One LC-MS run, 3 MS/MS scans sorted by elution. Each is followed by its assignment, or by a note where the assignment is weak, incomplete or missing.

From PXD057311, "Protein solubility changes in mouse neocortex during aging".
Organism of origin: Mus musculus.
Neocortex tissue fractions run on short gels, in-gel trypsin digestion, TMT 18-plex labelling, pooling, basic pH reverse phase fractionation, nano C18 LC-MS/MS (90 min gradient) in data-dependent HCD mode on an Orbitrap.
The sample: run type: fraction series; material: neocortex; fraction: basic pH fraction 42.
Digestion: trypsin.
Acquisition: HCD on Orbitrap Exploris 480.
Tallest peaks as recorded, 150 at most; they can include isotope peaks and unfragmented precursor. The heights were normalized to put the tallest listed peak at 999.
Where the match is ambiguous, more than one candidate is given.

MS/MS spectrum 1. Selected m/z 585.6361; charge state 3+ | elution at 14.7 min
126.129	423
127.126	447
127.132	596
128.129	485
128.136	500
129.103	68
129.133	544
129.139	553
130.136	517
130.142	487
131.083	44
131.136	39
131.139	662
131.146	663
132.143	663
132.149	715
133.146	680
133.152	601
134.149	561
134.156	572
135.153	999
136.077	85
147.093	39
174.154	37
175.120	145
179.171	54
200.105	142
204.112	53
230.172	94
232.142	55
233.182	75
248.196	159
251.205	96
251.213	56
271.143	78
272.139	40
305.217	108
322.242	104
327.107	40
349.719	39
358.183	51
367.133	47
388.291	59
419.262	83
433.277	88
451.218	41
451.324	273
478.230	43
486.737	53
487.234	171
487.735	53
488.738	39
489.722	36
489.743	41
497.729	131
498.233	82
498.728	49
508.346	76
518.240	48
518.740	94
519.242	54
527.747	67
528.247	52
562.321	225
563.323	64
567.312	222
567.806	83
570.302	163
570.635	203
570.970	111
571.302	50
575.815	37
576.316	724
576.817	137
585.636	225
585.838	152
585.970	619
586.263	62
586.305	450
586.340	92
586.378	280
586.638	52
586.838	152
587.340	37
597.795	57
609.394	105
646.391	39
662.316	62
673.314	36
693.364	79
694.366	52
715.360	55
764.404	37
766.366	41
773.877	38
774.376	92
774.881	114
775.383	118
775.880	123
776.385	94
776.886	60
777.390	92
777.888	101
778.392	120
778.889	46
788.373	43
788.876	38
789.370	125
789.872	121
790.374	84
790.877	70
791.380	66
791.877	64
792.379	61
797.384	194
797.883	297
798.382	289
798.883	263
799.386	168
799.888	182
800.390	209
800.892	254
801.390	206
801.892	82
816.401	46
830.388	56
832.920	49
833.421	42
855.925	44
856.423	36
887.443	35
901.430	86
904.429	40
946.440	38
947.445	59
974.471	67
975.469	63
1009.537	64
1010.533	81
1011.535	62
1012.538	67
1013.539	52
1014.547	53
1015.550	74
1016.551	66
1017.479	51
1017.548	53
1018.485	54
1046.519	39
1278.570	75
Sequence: no peptide assigned
Precursor neutral mass: 1753.886 Da

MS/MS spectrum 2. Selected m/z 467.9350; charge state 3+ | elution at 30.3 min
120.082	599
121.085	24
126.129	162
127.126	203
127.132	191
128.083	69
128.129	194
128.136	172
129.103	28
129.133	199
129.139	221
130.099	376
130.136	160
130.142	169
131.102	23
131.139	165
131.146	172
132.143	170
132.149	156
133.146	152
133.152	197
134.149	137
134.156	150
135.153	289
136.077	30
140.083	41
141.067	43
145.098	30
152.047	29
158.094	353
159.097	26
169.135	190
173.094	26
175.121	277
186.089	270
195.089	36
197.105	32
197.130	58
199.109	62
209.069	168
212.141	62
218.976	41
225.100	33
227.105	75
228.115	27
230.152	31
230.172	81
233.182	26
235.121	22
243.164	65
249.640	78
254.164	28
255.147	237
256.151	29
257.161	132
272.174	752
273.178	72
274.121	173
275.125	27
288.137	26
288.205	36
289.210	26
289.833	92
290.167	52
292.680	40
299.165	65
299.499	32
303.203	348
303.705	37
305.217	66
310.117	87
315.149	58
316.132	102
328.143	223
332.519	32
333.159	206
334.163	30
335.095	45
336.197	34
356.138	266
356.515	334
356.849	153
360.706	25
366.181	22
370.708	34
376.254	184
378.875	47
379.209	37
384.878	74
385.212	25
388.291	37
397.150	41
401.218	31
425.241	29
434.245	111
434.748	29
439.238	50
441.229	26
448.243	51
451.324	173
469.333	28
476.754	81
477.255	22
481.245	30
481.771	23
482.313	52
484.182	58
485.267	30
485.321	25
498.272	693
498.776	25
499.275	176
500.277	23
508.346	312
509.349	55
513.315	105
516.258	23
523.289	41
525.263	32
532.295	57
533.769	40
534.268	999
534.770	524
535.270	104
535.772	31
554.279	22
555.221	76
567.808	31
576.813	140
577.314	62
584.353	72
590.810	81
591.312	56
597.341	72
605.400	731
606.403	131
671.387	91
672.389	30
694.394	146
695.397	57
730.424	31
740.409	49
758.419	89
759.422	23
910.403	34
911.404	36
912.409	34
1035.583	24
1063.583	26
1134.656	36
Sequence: none found
Precursor neutral mass: 1400.783 Da

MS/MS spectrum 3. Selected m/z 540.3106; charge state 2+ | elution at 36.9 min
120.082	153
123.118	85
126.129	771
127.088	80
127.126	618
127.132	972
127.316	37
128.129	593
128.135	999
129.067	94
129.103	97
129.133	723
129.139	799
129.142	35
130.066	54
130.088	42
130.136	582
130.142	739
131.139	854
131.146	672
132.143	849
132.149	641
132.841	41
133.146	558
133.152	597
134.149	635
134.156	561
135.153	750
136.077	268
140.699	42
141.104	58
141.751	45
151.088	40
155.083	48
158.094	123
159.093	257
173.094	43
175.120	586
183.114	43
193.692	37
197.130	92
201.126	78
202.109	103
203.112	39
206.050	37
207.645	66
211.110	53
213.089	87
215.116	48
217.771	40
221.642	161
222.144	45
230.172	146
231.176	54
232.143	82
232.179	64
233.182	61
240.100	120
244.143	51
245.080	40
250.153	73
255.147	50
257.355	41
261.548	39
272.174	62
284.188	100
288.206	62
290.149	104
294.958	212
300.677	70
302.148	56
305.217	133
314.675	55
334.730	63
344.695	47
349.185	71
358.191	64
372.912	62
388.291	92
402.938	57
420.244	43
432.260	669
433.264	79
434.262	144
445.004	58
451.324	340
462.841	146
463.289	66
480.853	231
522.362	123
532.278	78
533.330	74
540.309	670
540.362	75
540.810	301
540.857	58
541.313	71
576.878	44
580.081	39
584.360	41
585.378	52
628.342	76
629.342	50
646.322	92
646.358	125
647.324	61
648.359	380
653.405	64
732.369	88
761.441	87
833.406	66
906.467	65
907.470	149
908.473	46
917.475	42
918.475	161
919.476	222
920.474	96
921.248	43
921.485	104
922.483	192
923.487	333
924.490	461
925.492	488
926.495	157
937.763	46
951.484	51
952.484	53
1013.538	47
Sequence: [TMTpro]-EVDLSGR
Reliability: probable
Close rivals: none in contention
Precursor mass error: +11.4 ppm | Protein match: Thrombospondin type-1 domain-containing protein 7B (Thsd7b, Q6P4U0) | Species: Mus musculus | Precursor neutral mass: 1078.607 Da
Identified fragments: 128.135 reporter; 127.132 reporter; 131.139 reporter; 132.143 reporter; 129.139 reporter; 126.129 reporter; 135.153 reporter; 130.142 reporter; 129.133 reporter; 131.146 reporter; 540.309 precursor++; 432.260 y4; 132.149 reporter; 134.149 reporter; 127.126 reporter; 133.152 reporter; 128.129 reporter; 175.120 y1; 130.136 reporter; 134.156 reporter; 133.146 reporter; 648.359 b3; 540.810 precursor++ isotope; 434.262 b1; 305.217 tag ion; 646.358 y6; 158.094 y1-NH3; 761.441 b4; 232.143 y2; 433.264 y4 isotope; 628.342 y6-H2O; 533.330 b2; 541.313 precursor++ 2nd isotope; 302.148 y3-NH3; 314.675 y6-H2O++; 629.342 y6-H2O isotope; 215.116 y2-NH3; 129.142 reporter